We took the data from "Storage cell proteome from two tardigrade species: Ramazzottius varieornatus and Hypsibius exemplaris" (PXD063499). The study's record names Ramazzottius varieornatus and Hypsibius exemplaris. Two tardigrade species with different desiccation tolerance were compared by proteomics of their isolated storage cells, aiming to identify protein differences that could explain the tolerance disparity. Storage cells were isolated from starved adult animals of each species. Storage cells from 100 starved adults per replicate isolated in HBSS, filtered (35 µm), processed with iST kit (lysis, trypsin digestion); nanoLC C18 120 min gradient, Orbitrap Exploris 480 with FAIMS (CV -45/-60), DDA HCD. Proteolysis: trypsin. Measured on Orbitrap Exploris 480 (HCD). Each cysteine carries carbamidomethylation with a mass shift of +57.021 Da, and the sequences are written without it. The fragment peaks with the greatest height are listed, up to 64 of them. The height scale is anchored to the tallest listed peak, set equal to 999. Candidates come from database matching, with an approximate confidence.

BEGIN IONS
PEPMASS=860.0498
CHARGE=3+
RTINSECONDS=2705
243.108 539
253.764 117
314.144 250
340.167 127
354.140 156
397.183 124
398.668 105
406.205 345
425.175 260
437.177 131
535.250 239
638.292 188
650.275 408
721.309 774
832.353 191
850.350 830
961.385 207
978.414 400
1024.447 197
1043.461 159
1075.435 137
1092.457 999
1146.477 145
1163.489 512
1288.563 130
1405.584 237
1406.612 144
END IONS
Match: AGNAGAGGVGSSSSLNQANQEADESGSR (confidence 0.90)
Error: -0.5 ppm; Explained intensity: 85%; Observed mass: 2577.128 Da
Peak labels:
mz,ion
1092.457,y10
850.350,y8
721.309,y7
243.108,b3
1163.489,y11
650.275,y6
978.414,y9
406.205,y4
425.175,b6-NH3
314.144,b4
535.250,y5
1405.584,y13
961.385,y9-NH3
832.353,y8-H2O
638.292,b9-NH3
354.140,b5-NH3
1146.477,y11-NH3
1075.435,y10-NH3